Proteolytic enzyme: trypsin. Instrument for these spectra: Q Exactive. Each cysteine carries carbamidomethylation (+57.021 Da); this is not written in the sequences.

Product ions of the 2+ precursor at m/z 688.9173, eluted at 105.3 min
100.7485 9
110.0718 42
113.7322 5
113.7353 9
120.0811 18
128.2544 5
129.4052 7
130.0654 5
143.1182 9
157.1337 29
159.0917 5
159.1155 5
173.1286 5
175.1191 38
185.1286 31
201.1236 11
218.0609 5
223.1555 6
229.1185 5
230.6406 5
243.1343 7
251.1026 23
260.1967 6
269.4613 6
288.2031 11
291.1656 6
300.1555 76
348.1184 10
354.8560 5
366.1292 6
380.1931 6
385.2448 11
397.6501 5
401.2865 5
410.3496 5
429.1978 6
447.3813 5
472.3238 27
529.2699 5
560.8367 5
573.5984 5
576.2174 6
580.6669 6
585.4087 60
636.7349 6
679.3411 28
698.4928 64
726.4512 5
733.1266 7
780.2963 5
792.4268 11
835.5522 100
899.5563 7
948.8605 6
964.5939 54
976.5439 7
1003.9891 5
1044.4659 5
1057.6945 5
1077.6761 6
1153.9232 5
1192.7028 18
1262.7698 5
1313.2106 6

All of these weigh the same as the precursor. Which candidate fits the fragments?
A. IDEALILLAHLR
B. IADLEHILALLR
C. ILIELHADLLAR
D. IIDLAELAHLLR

IADLEHILALLR, candidate B.

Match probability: 99%
Explained peaks: 110.0718 is Imm-H, 157.1337 is a2, 175.1191 is y1, 185.1286 is b2, 201.1236 is internal DL-CO, 229.1185 is internal DL, 243.1343 is internal LE, 288.2031 is y2, 300.1555 is b3, 380.1931 is internal LEH, 401.2865 is y3, 429.1978 is internal ADLE, 472.3238 is y4, 585.4087 is y5, 679.3411 is b6, 698.4928 is y6, 792.4268 is b7, 835.5522 is y7, 964.5939 is y8, 976.5439 is b9, 1077.6761 is y9, 1192.7028 is y10